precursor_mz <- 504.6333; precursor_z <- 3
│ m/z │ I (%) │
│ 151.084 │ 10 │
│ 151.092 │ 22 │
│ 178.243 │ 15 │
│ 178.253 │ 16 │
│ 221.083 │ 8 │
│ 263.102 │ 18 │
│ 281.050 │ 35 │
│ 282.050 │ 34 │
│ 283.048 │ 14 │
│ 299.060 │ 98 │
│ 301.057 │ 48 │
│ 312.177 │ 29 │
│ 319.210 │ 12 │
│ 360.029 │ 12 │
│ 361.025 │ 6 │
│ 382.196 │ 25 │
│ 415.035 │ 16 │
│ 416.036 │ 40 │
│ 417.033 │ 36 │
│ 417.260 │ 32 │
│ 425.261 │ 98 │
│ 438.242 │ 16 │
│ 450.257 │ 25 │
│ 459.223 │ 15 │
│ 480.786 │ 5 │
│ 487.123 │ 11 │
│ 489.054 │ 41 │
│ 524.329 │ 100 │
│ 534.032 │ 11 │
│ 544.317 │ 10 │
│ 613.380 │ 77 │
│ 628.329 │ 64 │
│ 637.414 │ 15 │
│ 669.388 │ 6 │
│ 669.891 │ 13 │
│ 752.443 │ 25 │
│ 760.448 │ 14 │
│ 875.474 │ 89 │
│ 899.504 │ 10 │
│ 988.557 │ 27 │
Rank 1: RFLPVFDIVIHR (secure)
Chemical formula: C73H114N20O15
Theoretical neutral mass: 1510.8773 Da
Precursor error: +0.5 ppm
Cleavages seen: 8 of 11
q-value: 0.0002
Protein's organism: Homo sapiens
Neutral mass: 1510.878 Da
Assignments:
- internal-FD, 263.102
- y2, 312.177
- y5(2+), 319.210
- b3, 417.260
- y3, 425.261
- b7(2+), 438.242
- y7(2+), 450.257
- internal-PVFD, 459.223
- y4, 524.329
- b9(2+), 544.317
- b5, 613.380
- y5, 637.414
- b11(2+), 669.388
- y6, 752.443
- b6, 760.448
- b7, 875.474
- y7, 899.504
- b8, 988.557

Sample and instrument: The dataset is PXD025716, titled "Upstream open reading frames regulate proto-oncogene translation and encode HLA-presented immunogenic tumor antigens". Source species: Homo sapiens. Sample conditions: material: CD34-enriched hematopoietic progenitor cells from mobilized blood; clinical group: benign (no hematological malignancy); extract: HLA class I peptides (W6/32 immunoaffinity); method: nano-LC-MS/MS, Orbitrap Fusion Lumos, CID, positive. The peptides were measured without protease digestion. Precursor fragmentation: CID.